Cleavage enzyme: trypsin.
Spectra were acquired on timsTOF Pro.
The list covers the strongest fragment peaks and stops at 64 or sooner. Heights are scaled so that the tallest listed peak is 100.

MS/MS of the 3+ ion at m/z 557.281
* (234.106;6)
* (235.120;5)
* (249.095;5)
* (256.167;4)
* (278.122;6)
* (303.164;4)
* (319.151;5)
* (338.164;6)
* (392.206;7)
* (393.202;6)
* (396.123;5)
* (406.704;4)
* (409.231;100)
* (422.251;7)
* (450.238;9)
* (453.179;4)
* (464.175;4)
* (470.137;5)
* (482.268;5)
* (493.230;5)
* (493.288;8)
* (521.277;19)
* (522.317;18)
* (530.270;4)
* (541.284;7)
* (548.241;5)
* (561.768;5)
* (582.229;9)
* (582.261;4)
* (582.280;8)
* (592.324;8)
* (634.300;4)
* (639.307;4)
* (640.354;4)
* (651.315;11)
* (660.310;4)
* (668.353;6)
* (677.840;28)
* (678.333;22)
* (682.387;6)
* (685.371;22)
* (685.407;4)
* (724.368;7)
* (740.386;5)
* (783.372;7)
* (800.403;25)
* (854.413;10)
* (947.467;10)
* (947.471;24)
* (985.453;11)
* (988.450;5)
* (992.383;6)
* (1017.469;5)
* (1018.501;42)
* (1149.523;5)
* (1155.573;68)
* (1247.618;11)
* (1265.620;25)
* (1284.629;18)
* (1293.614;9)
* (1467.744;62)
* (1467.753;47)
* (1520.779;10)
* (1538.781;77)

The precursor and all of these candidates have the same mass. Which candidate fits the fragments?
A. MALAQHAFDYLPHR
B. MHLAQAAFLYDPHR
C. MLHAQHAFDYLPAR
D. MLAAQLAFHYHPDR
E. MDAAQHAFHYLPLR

A, peptide MALAQHAFDYLPHR. Tally of matched b and y ions: 12 for A, 5 for B, 1 for C, 3 for D and 1 for E.

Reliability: near certain
Peak identities: 409.231: y3+ | 522.317: y4+ | 685.371: y5+ | 800.403: y6+ | 947.471: y7+ | 1018.501: y8+ | 1155.573: y9+ | 677.840: y11++ | 1467.753: y12+ | 1538.781: y13+ | 985.453: b9+ | 493.230: b9++ | 392.206: y3-NH3+ | 668.353: y5-NH3+ | 783.372: y6-NH3+ | 1265.620: y10-H2O+ | 1520.779: y13-H2O+ | 235.120: internal PH | 256.167: internal ALA